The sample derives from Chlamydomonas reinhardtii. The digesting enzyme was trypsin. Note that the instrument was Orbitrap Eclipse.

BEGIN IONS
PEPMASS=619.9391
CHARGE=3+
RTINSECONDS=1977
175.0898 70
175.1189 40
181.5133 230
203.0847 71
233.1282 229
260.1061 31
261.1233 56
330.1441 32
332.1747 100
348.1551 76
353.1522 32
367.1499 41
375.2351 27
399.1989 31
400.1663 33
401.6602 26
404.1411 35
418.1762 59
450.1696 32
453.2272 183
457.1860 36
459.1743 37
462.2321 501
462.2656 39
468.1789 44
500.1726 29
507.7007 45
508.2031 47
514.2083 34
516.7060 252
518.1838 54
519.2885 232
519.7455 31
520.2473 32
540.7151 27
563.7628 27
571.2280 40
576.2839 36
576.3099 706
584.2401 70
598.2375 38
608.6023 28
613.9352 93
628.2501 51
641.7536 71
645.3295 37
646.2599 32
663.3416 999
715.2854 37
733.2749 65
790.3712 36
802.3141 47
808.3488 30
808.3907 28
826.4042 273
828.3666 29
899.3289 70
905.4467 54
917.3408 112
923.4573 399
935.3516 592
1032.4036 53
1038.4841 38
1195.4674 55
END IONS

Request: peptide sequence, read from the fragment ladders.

The precursor appears at m/z 619.9391 with charge 3+; its neutral mass is 1856.795 Da.

With water plus a proton (19.018) as the starting point, the y ladder from the C-terminus reads:
y1 175.1189: +156.1011 = R
y3 375.2351: +200.1162 = a gap consistent with L/I + S, or T + V
y4 462.2656: +87.0305 = S
y5 519.2885: +57.0229 = G
y6 576.3099: +57.0214 = G
y7 663.3416: +87.0317 = S
y8 826.4042: +163.0626 = Y
y9 923.4573: +97.0531 = P
y10 1038.4841: +115.0268 = D
Subtract the last y ion from the whole peptide (MH+): 819.32 = unidentified residues

b series, read from the N-terminus, starting from a proton (1.007):
b2 203.0847: +202.0774 = a gap consistent with A + M, or D + S, or T + T
b3 260.1061: +57.0214 = G
b5 418.1762: +158.0701 = a gap consistent with A + S, or G + T
b? 646.2599: +228.0837 = a gap consistent with M + P, or N + N
b? 935.3516: +289.0917 = a gap consistent with C(+57.02) + E
b? 1032.4036: +97.0520 = P
b? 1195.4674: +163.0638 = Y

The complement of y 1038.4841 lies 174.07 from b 646.2599: perhaps S + S

Sequence with mass gaps: [gap 202.0774]G[gap 158.0701][gap 228.0837][gap 174.07]DPYSGGS[gap 200.1162]R.

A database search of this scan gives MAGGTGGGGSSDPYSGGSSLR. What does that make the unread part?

MA accounts for the 202.0774 gap (calc. 202.078).
GT accounts for the 158.0701 gap (calc. 158.069).
GGGG accounts for the 228.0837 gap (calc. 228.086).
SS accounts for the 174.07 gap (calc. 174.064).
SL accounts for the 200.1162 gap (calc. 200.116).
Calculated mass 1856.796 Da; observed 1856.795 Da.

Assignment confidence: secure, 99%
Fragment annotation:
y7: 663.3416
y6: 576.3099
b12: 935.3516
y9++: 462.2321
y9: 923.4573
y8: 826.4042
y5: 519.2885
int PY-CO: 233.1282
y9-H2O++: 453.2272
b12-H2O: 917.3408
y7++: 332.1747
parent-H2O+++: 613.9352
int PYS: 348.1551
b2: 203.0847
a2: 175.0898
b5: 418.1762
int PY: 261.1233
b14: 1195.4674
y9-H2O: 905.4467
b13: 1032.4036
b9-H2O: 628.2501
b11-H2O: 802.3141
y1: 175.1189
b8-H2O: 571.2280
y4: 462.2656
y10: 1038.4841
y7-H2O: 645.3295
b10-H2O: 715.2854
b6-H2O: 457.1860
b7-H2O: 514.2083
b5-H2O: 400.1663
b9: 646.2599
int PYS-H2O: 330.1441
y10++ M+1: 520.2473
b3: 260.1061
y10++: 519.7455
y19++: 828.3666
y8-H2O: 808.3907
y3: 375.2351